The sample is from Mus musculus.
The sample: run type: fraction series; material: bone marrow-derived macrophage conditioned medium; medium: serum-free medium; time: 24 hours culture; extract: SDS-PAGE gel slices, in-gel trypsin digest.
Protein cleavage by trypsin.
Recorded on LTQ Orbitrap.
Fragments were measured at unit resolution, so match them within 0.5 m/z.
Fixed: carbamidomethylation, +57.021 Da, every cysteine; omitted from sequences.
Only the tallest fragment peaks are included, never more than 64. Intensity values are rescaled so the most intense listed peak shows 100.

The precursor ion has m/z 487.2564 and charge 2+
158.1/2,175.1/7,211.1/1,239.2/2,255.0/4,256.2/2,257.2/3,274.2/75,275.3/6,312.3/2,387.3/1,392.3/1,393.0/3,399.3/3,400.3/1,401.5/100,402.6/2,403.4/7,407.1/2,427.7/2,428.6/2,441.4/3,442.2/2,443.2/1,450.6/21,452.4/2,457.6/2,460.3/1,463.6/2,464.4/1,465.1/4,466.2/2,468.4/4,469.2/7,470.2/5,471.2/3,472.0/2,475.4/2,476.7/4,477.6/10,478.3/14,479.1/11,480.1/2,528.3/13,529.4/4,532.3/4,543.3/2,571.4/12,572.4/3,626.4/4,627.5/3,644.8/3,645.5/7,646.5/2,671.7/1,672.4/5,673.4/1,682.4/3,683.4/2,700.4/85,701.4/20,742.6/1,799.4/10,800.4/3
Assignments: 175.1 -> y1, 257.2 -> y2-NH3, 274.2 -> y2, 403.4 -> y3, 478.3 -> p-H2O++, 532.3 -> y4, 571.4 -> b5, 572.4 -> b5 iso1, 672.4 -> a6, 682.4 -> b6-H2O, 700.4 -> b6, 701.4 -> b6 iso1, 799.4 -> b7
Putative peptide: RDVAEEVR
Chance of being right: 95%
Modifications: none
Molecular formula: C39H68N14O15
Calculated mass: 972.4989 Da
Matched intensity: 47%
Cleavages seen: 4 of 7
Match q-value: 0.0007
Neutral mass: 972.498 Da
Order not fixed by the main ion series: R1-A4